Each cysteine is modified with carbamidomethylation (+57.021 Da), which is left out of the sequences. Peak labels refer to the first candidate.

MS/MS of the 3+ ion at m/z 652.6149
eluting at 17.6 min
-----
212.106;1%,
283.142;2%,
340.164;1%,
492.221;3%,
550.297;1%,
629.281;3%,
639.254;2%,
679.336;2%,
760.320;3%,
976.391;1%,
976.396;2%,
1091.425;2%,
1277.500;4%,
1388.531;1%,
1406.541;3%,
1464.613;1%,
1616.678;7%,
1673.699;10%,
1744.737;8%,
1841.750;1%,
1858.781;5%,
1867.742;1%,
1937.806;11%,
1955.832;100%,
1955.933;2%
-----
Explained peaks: {"1955.83": "p", "1673.70": "y14", "1744.74": "y15", "1616.68": "y13", "1858.78": "y16", "1277.50": "y10", "492.22": "y4", "1406.54": "y11", "760.32": "y6", "629.28": "y5", "639.25": "y10^2+", "679.34": "b7", "976.40": "y8", "283.14": "b3", "1091.43": "y9", "1388.53": "y11-18", "340.16": "b4", "1464.61": "b13", "550.30": "b6", "1841.75": "y16-17"}
Candidates:
1. PNAGPIEWDSEMHGMER (high)
Modifications: none; Elemental formula: C82H122N24O28S2; Monoisotopic mass: 1954.8302 Da; Share of listed intensity explained: 91%; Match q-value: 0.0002; Protein: Uncharacterized protein (Amuc_1409, B2UKV9); Organism: Akkermansia muciniphila; Neutral mass: 1954.823 Da; Stretches of unproven order: P5-I6, S10-E11, G14-R17

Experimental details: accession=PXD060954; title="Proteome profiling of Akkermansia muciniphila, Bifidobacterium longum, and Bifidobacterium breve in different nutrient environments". Sample origin: Akkermansia muciniphila ATCC BAA-835. Conditions of this sample: strain: ATCC BAA-835; treatment: monoculture; medium: BHI base medium; material: cell pellet; time: 24 h. Digestion: trypsin. Spectra were acquired on timsTOF Pro.